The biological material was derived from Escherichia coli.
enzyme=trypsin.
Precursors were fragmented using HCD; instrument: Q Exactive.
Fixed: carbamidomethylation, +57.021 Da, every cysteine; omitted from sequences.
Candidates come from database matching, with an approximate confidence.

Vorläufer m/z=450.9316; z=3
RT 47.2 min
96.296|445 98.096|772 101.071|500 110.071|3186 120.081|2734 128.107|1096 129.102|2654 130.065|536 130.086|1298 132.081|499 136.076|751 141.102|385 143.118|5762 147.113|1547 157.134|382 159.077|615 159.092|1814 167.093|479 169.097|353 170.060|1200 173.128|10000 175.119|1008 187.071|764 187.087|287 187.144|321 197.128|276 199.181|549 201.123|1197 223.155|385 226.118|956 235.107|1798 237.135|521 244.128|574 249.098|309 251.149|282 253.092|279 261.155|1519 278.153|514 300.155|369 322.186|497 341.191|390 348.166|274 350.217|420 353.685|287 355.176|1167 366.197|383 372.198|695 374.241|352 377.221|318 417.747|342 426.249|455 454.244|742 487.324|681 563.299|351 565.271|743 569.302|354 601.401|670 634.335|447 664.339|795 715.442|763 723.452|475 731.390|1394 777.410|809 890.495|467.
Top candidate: SIDALQHVLINK
Est. probability: 99%
Mods: none | Chemical formula: C60H103N17O18 | Monoisotopic mass: 1349.7667 Da | Matched intensity: 40% | Bond coverage: 6 of 11 | Organism: Escherichia coli | Stretches of unproven order: S1-I2, D3-Q6, H7-V8
Peak annotations: 101.071 = imm. Q | 110.071 = imm. H | 129.102 = y1-18 | 130.086 = y1-17 | 147.113 = y1 | 173.128 = a2 | 201.123 = b2 | 244.128 = y2-17 | 261.155 = y2 | 300.155 = int IDA | 350.217 = int HVL | 374.241 = y3 | 417.747 = y7-17^2 | 487.324 = y4 | 723.452 = y6